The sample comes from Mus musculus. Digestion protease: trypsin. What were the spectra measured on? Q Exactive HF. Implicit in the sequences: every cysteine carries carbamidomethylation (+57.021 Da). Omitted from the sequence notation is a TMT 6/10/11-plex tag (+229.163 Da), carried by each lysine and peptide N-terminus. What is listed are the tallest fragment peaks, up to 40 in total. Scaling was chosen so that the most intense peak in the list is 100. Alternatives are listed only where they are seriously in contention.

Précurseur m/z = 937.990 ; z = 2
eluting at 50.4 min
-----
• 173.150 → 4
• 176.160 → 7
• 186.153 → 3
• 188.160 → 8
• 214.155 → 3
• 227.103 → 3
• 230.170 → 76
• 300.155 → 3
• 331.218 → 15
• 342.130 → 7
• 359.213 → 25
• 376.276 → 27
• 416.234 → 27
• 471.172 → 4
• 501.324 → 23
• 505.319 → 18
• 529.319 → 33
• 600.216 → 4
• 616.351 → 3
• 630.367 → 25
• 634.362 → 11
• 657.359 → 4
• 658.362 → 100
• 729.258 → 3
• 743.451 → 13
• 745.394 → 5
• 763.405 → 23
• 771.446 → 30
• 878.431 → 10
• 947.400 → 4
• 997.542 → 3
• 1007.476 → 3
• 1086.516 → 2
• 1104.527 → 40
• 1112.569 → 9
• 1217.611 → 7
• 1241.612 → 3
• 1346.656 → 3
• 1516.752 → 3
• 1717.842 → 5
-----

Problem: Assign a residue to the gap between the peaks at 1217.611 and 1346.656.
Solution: The match is glutamate (E): gap 129.045, residue mass 129.043.

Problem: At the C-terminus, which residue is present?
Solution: Lysine [K].

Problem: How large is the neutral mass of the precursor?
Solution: 1873.965 Da; that is (m/z − 1.00728) times 2.

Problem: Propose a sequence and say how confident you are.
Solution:
1. EGLELPEDEEEK - near certain

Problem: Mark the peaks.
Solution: internal PE (227.103), cleaved tag (230.170), internal GLE (300.155), a1 (331.218), internal PED (342.130), b1 (359.213), y1 (376.276), b2 (416.234), internal PEDE (471.172), a3 (501.324), y2 (505.319), b3 (529.319), internal PEDEE (600.216), y3-H2O (616.351), a4 (630.367), y3 (634.362), b4 (658.362), internal PEDEEE (729.258), a5 (743.451), y4-H2O (745.394), y4 (763.405), b5 (771.446), y5 (878.431), b7 (997.542), y6 (1007.476), y7-H2O (1086.516), y7 (1104.527), b8 (1112.569), y8 (1217.611), b9 (1241.612), y9 (1346.656), y11 (1516.752)